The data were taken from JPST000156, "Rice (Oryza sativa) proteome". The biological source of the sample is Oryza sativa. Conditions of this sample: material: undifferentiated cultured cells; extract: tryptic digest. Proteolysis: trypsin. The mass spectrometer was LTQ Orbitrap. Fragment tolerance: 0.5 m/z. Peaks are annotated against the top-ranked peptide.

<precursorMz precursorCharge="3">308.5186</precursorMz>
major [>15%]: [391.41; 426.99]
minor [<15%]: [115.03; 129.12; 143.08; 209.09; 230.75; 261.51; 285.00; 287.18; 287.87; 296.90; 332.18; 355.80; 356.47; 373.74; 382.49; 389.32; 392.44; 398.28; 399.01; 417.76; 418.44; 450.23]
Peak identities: y4 = 332.18, y7++ = 355.80, y8++ = 391.41, y9++ = 426.99, y9+++ = 285.00, b2 = 143.08, b6++ = 296.90, a2 = 115.03
Hits:
- AAAHLKGGAK, probability 0.99
PTMs: none; Molecular formula: C40H70N14O11; Theoretical neutral mass: 922.5348 Da; Precursor mass error: -0.9 ppm; Matched intensity: 84%; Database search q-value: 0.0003